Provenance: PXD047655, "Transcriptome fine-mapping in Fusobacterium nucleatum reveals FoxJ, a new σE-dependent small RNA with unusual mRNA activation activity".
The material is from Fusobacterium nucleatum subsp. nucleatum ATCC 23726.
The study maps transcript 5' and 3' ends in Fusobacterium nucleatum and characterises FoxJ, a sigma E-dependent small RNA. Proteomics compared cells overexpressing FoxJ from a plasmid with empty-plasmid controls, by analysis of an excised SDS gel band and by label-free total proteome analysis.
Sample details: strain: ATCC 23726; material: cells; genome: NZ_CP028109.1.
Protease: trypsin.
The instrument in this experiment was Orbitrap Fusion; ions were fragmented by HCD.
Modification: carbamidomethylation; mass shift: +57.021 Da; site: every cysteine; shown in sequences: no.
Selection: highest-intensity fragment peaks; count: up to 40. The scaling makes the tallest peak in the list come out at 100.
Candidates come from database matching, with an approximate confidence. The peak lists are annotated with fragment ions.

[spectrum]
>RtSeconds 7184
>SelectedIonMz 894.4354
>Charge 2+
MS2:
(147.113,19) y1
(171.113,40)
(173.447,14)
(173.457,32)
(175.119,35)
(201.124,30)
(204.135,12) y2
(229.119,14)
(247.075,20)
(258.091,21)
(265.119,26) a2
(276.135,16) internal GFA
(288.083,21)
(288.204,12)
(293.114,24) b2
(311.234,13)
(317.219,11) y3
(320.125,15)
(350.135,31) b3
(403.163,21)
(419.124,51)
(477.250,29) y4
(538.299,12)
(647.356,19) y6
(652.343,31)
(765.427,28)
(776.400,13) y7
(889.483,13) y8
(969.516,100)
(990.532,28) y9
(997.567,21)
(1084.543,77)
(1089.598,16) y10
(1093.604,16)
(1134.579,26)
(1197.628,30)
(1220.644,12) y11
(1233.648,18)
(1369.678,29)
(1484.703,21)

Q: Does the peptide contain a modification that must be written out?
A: None to report.

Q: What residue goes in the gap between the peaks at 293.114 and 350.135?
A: gap=57.021; residue=glycine (G); residue mass=57.021

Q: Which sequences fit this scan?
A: YEGFAMVTLEGLCLGK
Assignment confidence: 90%
Alternatives: none in contention
Probable co-eluting peptide: AVMDGDIDGFINSYLR/2 at m/z 893.43, with b2 (171.113), y1 (175.119), y2 (288.204), y4 (538.299), y5 (652.343), y6 (765.427), y8 (969.516), y9 (1084.543), y10 (1197.628), y12 (1369.678), y13 (1484.703)